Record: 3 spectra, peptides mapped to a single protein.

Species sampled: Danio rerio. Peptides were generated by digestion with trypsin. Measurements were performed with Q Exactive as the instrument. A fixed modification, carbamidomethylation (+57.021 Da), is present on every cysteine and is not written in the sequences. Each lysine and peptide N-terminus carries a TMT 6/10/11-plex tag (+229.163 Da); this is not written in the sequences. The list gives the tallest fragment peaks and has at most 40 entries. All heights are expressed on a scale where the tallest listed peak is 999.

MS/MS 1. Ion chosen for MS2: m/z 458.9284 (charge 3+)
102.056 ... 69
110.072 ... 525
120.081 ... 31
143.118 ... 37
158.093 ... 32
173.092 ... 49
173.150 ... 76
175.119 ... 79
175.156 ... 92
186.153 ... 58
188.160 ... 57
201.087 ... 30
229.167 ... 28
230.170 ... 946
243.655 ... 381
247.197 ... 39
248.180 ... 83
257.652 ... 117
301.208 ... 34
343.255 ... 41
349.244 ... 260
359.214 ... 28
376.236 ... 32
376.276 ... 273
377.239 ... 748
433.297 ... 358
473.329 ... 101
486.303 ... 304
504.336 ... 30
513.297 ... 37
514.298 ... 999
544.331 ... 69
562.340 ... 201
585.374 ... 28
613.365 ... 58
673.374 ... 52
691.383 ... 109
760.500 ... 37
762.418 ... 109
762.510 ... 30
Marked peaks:
y1 +K	376.276
y2 +G	433.297
y3 +E	562.340
y4 +E	691.383
y5 +A	762.418
b1 +F	377.239
b2 +H	514.298
b2²⁺	257.652
b3 +V	613.365
y3-H2O	544.331
y4-H2O	673.374
a1	349.244
a2	486.303
a3	585.374
AE-CO internal	173.092
AE internal	201.087
immonium E	102.056
immonium H	110.072
immonium F	120.081
tag ion	230.170
Peptide call: FHVAEEGK
Certainty: very strong

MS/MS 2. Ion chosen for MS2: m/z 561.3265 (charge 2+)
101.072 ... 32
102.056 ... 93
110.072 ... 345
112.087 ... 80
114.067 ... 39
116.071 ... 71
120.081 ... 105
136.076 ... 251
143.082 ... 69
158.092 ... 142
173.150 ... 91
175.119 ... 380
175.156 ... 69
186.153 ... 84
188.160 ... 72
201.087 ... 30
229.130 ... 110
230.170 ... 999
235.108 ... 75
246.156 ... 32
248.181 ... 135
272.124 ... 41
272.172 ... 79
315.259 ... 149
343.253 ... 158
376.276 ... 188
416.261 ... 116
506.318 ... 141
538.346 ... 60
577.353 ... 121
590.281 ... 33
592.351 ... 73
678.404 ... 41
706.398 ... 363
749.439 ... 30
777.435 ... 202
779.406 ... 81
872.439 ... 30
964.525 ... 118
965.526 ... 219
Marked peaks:
y1 +R	175.119
y2 +A	246.156
y4 +AV	416.261
y7 +YAE	779.406
b1 +L	343.253
b2 +Y	506.318
b3 +A	577.353
b4 +E	706.398
b5 +A	777.435
y1-NH3	158.092
y2-NH3	229.130
a1	315.259
a4	678.404
a5	749.439
AE internal	201.087
YA internal	235.108
AEA internal	272.124
immonium E	102.056
immonium R-NH3	112.087
immonium Y	136.076
tag ion	230.170
Peptide call: LYAEAVAR
Certainty: very strong

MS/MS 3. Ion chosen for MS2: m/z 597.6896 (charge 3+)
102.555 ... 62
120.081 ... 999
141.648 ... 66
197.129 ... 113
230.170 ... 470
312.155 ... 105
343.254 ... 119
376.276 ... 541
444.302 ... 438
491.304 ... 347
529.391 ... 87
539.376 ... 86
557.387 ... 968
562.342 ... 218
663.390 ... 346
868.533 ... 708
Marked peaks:
y1 +K	376.276
y2 +D	491.304
y3 +A	562.342
y4 +T	663.390
b1 +I	343.254
b2 +T	444.302
b3 +L	557.387
b6 +PVD	868.533
b3-H2O	539.376
a3	529.391
PV internal	197.129
PVD internal	312.155
immonium F	120.081
tag ion	230.170
Peptide call: ITLPVDFITADK
Certainty: very strong

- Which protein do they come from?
  Phosphoglycerate kinase (pgk1, Q7ZV29).

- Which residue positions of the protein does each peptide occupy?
  FHVAEEGK (124-131), ITLPVDFITADK (280-291), LYAEAVAR (323-330).

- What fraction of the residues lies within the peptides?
  That is 28 of 417 residues, so 7%.